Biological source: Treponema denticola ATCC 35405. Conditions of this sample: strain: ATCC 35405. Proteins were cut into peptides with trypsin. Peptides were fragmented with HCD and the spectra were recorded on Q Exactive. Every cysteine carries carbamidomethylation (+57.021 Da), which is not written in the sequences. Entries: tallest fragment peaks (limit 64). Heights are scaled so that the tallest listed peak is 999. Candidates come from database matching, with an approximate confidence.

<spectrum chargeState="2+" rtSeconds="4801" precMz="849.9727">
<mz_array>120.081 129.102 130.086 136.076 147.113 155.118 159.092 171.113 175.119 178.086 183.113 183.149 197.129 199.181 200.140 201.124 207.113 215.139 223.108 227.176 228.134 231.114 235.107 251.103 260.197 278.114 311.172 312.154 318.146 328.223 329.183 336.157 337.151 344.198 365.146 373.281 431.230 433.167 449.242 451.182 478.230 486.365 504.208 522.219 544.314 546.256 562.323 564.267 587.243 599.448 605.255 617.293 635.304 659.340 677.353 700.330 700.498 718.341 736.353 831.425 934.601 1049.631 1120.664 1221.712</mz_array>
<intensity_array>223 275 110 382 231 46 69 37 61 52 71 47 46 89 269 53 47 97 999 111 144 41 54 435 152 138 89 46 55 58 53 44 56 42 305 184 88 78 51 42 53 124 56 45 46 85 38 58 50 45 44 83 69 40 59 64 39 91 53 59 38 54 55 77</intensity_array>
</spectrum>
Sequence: SYNLTADSFTLILLK (prob. 0.99)
Formula: C79H127N17O24 | Precursor mass error: +4.0 ppm | Share of listed intensity explained: 76% | Bond coverage: 12 of 14 | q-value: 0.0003 | Protein's organism: Treponema denticola | Observed mass: 1697.931 Da | Order not shown by the fragments: S1-Y2, S8-F9
Peak labels: y(1) at 147.113; y(2) at 260.197; y(3) at 373.281; y(4) at 486.365; y(5) at 599.448; y(6) at 700.498; y(8) at 934.601; y(9) at 1049.631; y(10) at 1120.664; y(11) at 1221.712; b(2) at 251.103; b(3) at 365.146; b(4) at 478.230; y(1)-H2O at 129.102; y(1)-NH3 at 130.086; a(2) at 223.108; a(3) at 337.151; LT-H2O internal at 197.129; LI-CO internal at 199.181; NL-CO internal at 200.140; SF-CO internal at 207.113; LT internal at 215.139; LI internal at 227.176; NL internal at 228.134; SF internal at 235.107; YN internal at 278.114; NLT-H2O internal at 311.172; SFT-H2O internal at 318.146; TLI internal at 328.223; NLT internal at 329.183; SFT internal at 336.157; SFTL internal at 449.242; DSFT internal at 451.182; imm(F) at 120.081; imm(Y) at 136.076